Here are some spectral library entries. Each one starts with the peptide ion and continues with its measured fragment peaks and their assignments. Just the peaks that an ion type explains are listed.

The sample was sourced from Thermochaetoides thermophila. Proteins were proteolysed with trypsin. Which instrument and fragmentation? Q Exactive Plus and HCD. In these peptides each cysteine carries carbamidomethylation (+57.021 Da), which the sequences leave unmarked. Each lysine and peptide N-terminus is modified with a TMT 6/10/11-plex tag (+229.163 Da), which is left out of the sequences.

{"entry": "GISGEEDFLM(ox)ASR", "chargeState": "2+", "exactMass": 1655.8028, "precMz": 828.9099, "moz": [120.080, 175.118, 230.169, 245.124, 287.191, 333.188, 372.280, 400.274, 416.224, 487.306, 544.328, 673.368, 676.375, 740.376, 791.402, 796.908, 802.413, 819.904, 820.402, 917.437, 920.448, 1036.513, 1064.507, 1106.514, 1149.595, 1177.589, 1193.538, 1257.544, 1260.631, 1261.633], "i": [3, 5, 10, 2, 4, 1, 5, 4, 1, 2, 1, 2, 9, 2, 2, 100, 2, 2, 3, 15, 2, 4, 6, 1, 2, 4, 4, 2, 1, 1], "annotation": ["imm. F", "y1", "tag ion", "y2-NH3", "b1", "y3", "a2", "b2", "y4-CH4SO", "b3", "b4", "b5", "y6-CH4SO", "y6", "y7-CH4SO", "precursor-CH4SO++", "b6", "precursor-H2O++", "precursor-NH3++", "b7", "y8-CH4SO", "a8", "b8", "y10-CH4SO", "a9", "b9", "y11-CH4SO", "y11", "b10-CH4SO", "b10-CH4SO 13C"]}
Chance of being right: 0.99

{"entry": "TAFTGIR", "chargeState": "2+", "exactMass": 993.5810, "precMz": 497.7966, "moz": [112.087, 120.080, 143.118, 157.108, 158.092, 159.076, 171.112, 175.118, 230.170, 271.175, 272.160, 288.202, 303.222, 328.197, 331.217, 345.224, 374.259, 402.254, 429.243, 446.271, 488.791, 521.328, 549.322, 576.313, 593.339, 622.378, 632.361, 650.370, 664.376, 679.397, 689.381, 707.391, 792.482, 820.479], "i": [5, 4, 5, 2, 17, 1, 3, 61, 25, 8, 1, 2, 6, 9, 14, 4, 3, 16, 5, 5, 23, 5, 22, 2, 8, 3, 3, 23, 26, 4, 10, 100, 16, 20], "annotation": ["imm. R-NH3", "imm. F", "internal GI-CO", "y1-H2O", "y1-NH3", "internal TG", "internal GI", "y1", "tag ion", "y2-NH3", "internal TGI", "y2", "a1", "y3-NH3", "b1", "y3", "a2", "b2", "y4-NH3", "y4", "precursor-H2O++", "a3", "b3", "y5-NH3", "y5", "a4", "b4-H2O", "b4", "y6", "a5", "b5-H2O", "b5", "a6", "b6"]}
Chance of being right: 0.99

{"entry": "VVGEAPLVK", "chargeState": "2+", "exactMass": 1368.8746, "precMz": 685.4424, "moz": [102.055, 141.102, 169.097, 211.144, 230.169, 301.243, 329.237, 376.274, 400.310, 428.306, 475.343, 485.328, 586.373, 588.427, 614.370, 676.437, 676.941, 756.516, 782.453, 867.549, 885.563, 895.543, 942.581, 966.614, 994.612, 1041.648], "i": [2, 4, 8, 3, 100, 42, 92, 74, 8, 48, 27, 16, 16, 5, 81, 7, 8, 46, 5, 6, 11, 26, 68, 4, 27, 74], "annotation": ["imm. E", "internal AP-CO", "internal AP", "internal PL", "tag ion", "a1", "b1", "y1", "a2", "b2", "y2", "b3", "a4", "y3", "b4", "precursor-H2O++", "precursor-H2O++ 13C", "y5", "b6", "y6-H2O", "y6", "b7", "y7", "a8", "b8", "y8"]}
Chance of being right: 0.99